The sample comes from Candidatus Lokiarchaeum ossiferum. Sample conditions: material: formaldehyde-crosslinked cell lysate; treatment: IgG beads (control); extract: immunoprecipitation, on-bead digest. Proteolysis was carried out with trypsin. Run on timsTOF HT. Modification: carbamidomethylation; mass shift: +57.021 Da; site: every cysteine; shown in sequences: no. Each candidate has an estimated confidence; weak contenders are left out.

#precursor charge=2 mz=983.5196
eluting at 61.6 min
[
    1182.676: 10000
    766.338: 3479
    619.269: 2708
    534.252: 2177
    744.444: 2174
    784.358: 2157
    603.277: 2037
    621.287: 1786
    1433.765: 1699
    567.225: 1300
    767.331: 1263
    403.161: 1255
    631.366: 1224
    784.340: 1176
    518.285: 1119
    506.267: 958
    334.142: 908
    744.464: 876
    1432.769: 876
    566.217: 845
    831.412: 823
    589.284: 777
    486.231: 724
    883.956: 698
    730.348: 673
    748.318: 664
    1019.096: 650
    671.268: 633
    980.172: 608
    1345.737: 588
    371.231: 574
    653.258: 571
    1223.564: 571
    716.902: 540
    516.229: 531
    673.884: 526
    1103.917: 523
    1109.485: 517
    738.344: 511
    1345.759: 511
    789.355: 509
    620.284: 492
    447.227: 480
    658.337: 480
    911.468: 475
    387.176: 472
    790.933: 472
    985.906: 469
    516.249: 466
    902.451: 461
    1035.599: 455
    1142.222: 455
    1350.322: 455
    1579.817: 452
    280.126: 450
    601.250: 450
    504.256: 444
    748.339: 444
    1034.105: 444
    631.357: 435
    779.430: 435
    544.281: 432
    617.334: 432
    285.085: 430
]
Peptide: SIADFSYPNNILLEEIK (0.99)
Molecular formula: C90H140N20O29
Precursor mass error: +7.7 ppm
Explained intensity: 50%
Backbone bonds with an ion: 8 of 16
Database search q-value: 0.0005
Protein match: site-specific DNA-methyltransferase (adenine-specific) (NEF87_000479, A0ABY6HNP7)
Taxon: Candidatus Lokiarchaeum
Precursor neutral mass: 1965.025 Da
Residues the ladder does not order: S1-D4, P8-N10, E14-K17
Ion assignments:
[
    1182.676: 10000 y10
    766.338: 3479 b7-H2O
    619.269: 2708 n/a
    534.252: 2177 b5
    744.444: 2174 y6
    784.358: 2157 b7
    603.277: 2037 b6-H2O
    621.287: 1786 b6
    1433.765: 1699 n/a
    567.225: 1300 n/a
    767.331: 1263 n/a
    403.161: 1255 n/a
    631.366: 1224 y5
    784.340: 1176 n/a
    518.285: 1119 y4
    506.267: 958 n/a
    334.142: 908 int(ADF)
    744.464: 876 n/a
    1432.769: 876 y12
    566.217: 845 n/a
    831.412: 823 n/a
    589.284: 777 n/a
    486.231: 724 n/a
    883.956: 698 n/a
    730.348: 673 n/a
    748.318: 664 n/a
    1019.096: 650 n/a
    671.268: 633 n/a
    980.172: 608 n/a
    1345.737: 588 y11
    371.231: 574 y3-H2O
    653.258: 571 n/a
    1223.564: 571 n/a
    716.902: 540 y12++
    516.229: 531 n/a
    673.884: 526 n/a
    1103.917: 523 n/a
    1109.485: 517 b10
    738.344: 511 n/a
    1345.759: 511 n/a
    789.355: 509 n/a
    620.284: 492 n/a
    447.227: 480 int(IADF)
    658.337: 480 n/a
    911.468: 475 n/a
    387.176: 472 n/a
    790.933: 472 n/a
    985.906: 469 n/a
    516.249: 466 b5-H2O
    902.451: 461 n/a
    1035.599: 455 n/a
    1142.222: 455 n/a
    1350.322: 455 n/a
    1579.817: 452 y13
    280.126: 450 n/a
    601.250: 450 n/a
    504.256: 444 n/a
    748.339: 444 n/a
    1034.105: 444 n/a
    631.357: 435 n/a
    779.430: 435 n/a
    544.281: 432 n/a
    617.334: 432 n/a
    285.085: 430 n/a
]